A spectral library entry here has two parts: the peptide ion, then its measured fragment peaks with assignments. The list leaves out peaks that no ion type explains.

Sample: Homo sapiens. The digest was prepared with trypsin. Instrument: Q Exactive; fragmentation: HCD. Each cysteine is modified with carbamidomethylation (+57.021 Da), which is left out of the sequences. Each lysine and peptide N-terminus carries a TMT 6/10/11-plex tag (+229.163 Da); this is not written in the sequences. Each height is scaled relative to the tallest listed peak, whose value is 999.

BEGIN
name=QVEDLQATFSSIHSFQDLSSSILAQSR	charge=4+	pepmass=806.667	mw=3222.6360
120.081 : 316 "imm. F"
175.119 : 295 "y(1)+"
230.170 : 573 "tag ion"
245.125 : 111 "y(2)-NH3+"
262.151 : 105 "y(2)+"
357.177 : 172 "int(DLQ)"
390.209 : 159 "y(3)+"
461.247 : 724 "y(4)+"
574.331 : 999 "y(5)+"
687.416 : 314 "y(6)+"
774.448 : 364 "y(7)+"
834.431 : 84 "b(13)-H2O++"
861.480 : 431 "y(8)+"
948.512 : 644 "y(9)+"
1061.596 : 231 "y(10)+"
1073.519 : 153 "b(17)-NH3++"
1176.622 : 186 "y(11)+"
1304.678 : 84 "y(12)+"
1538.787 : 99 "y(14)+"
END
Estimated confidence: 0.99

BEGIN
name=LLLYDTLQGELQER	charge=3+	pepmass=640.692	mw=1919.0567
136.076 : 439 "imm. Y"
158.092 : 92 "y(1)-NH3+"
175.119 : 358 "y(1)+"
187.144 : 83 "int(TL-CO)"
197.129 : 85 "int(TL-H2O)"
215.139 : 33 "int(TL)"
230.170 : 367 "tag ion"
242.150 : 144 "int(LQ)"
279.097 : 91 "int(YD)"
287.135 : 64 "y(2)-NH3+"
297.120 : 33 "int(QGE-H2O)"
304.162 : 84 "y(2)+"
315.130 : 35 "int(QGE)"
315.259 : 131 "a(1)+"
343.254 : 441 "b(1)+"
415.194 : 78 "y(3)-NH3+"
421.211 : 107 "y(7)-H2O++"
432.221 : 155 "y(3)+"
456.338 : 893 "b(2)+"
541.428 : 67 "a(3)+"
545.305 : 335 "y(4)+"
569.423 : 999 "b(3)+"
674.344 : 129 "y(5)+"
704.492 : 62 "a(4)+"
731.369 : 965 "y(6)+"
732.485 : 342 "b(4)+"
841.413 : 75 "y(7)-H2O+"
842.402 : 339 "y(7)-NH3+"
847.512 : 926 "b(5)+"
859.427 : 493 "y(7)+"
920.567 : 65 "a(6)+"
930.548 : 325 "b(6)-H2O+"
948.561 : 305 "b(6)+"
972.509 : 107 "y(8)+"
END
Estimated confidence: 0.99

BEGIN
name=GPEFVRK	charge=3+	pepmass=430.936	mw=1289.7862
120.081 : 282 "imm. F"
230.170 : 999 "tag ion"
259.196 : 23 "a(1)+"
287.192 : 203 "b(1)+"
335.541 : 22 "y(6)+++"
376.276 : 502 "y(1)+"
384.243 : 22 "b(2)+"
389.760 : 168 "y(4)++"
485.292 : 148 "a(3)+"
502.810 : 74 "y(6)++"
513.287 : 547 "b(3)+"
515.350 : 242 "y(2)-NH3+"
614.418 : 132 "y(3)-NH3+"
632.360 : 83 "a(4)+"
660.355 : 322 "b(4)+"
759.425 : 46 "b(5)+"
761.487 : 41 "y(4)-NH3+"
END
Estimated confidence: 0.98

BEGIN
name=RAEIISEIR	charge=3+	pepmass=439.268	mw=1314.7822
158.092 : 174 "y(1)-NH3+"
175.119 : 615 "y(1)+"
193.639 : 166 "b(1)++"
217.082 : 102 "int(SE)"
229.158 : 33 "b(2)++"
230.170 : 139 "tag ion"
271.177 : 163 "y(2)-NH3+"
288.203 : 999 "y(2)+"
293.679 : 749 "b(3)++"
350.222 : 105 "b(4)++"
386.271 : 21 "b(1)+"
406.764 : 193 "b(5)++"
417.246 : 33 "y(3)+"
441.274 : 216 "b(6)-H2O++"
450.279 : 280 "b(6)++"
487.249 : 33 "y(4)-NH3+"
504.278 : 513 "y(4)+"
505.796 : 65 "b(7)-H2O++"
506.296 : 78 "b(7)-H2O++ 13C"
514.800 : 405 "b(7)++"
558.355 : 34 "a(3)+"
569.325 : 572 "b(3)-NH3+"
586.350 : 127 "b(3)+"
617.363 : 318 "y(5)+"
682.408 : 192 "b(4)-NH3+"
699.433 : 87 "b(4)+"
730.445 : 147 "y(6)+"
881.540 : 24 "b(6)-H2O+"
899.554 : 61 "b(6)+"
930.527 : 36 "y(8)+"
1000.596 : 73 "a(7)+"
1028.587 : 29 "b(7)+"
END
Estimated confidence: 0.99

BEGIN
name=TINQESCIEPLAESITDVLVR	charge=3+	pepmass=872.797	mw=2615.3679
133.043 : 139 "imm. C(cam)"
175.119 : 391 "y(1)+"
183.150 : 527 "int(PL-CO)"
201.088 : 61 "int(AE)"
211.145 : 326 "int(PL)"
230.171 : 165 "tag ion"
243.134 : 79 "int(IE)"
248.071 : 80 "int(SC)"
257.161 : 85 "y(2)-NH3+"
274.188 : 126 "y(2)+"
282.182 : 222 "int(PLA)"
316.151 : 72 "int(TDV)"
331.219 : 197 "b(1)+"
370.246 : 67 "y(3)-NH3+"
387.272 : 167 "y(3)+"
411.225 : 173 "int(EPLA)"
444.303 : 399 "b(2)+"
486.341 : 729 "y(4)+"
498.256 : 78 "int(PLAES)"
558.346 : 521 "b(3)+"
601.368 : 152 "y(5)+"
658.412 : 121 "a(4)+"
686.405 : 536 "b(4)+"
702.416 : 340 "y(6)+"
787.454 : 111 "a(5)+"
815.443 : 515 "b(5)+"
815.503 : 98 "y(7)+"
884.466 : 227 "b(6)-H2O+"
902.534 : 387 "y(8)+"
1013.563 : 88 "y(9)-H2O+"
1031.576 : 461 "y(9)+"
1034.516 : 300 "a(7)+"
1044.501 : 160 "b(7)-H2O+"
1062.511 : 650 "b(7)+"
1084.596 : 94 "y(10)-H2O+"
1102.613 : 583 "y(10)+"
1147.601 : 76 "a(8)+"
1175.594 : 208 "b(8)+"
1215.700 : 160 "y(11)+"
1276.647 : 73 "a(9)+"
1294.744 : 74 "y(12)-H2O+"
1304.638 : 450 "b(9)+"
1312.750 : 999 "y(12)+"
1423.780 : 69 "y(13)-H2O+"
1441.791 : 127 "y(13)+"
END
Estimated confidence: 0.99